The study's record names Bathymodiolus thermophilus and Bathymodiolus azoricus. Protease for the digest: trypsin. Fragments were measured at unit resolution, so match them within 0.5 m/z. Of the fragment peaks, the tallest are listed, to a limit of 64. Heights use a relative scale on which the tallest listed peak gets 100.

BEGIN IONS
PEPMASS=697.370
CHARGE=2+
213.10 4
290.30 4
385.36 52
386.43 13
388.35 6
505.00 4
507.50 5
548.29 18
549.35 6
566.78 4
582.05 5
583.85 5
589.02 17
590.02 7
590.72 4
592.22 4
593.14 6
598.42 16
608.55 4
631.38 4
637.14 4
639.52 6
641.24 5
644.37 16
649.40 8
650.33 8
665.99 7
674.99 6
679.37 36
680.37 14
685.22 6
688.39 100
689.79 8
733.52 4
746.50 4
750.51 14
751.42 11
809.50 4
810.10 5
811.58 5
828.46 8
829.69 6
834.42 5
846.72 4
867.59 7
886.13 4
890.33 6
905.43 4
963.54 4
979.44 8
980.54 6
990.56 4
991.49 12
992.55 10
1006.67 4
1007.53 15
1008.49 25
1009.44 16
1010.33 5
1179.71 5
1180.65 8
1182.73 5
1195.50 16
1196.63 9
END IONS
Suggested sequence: VVTDTQTTYPIR - 99%
Matched intensity: 48% | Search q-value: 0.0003 | Precursor neutral mass: 1392.725 Da | Order not shown by the fragments: T3-D4, T5-Q6, P10-R12
Peak assignments:
385.36	y3
548.29	y4
649.40	y5
750.51	y6
979.44	y8
1195.50	y10
598.42	y10++
644.37	b6
631.38	y5-H2O
733.52	y6-NH3
828.46	b8-H2O
991.49	b9-H2O
688.39	precursor-H2O++
386.43	y3 13C
549.35	y4 13C
980.54	y8 13C
1196.63	y10 13C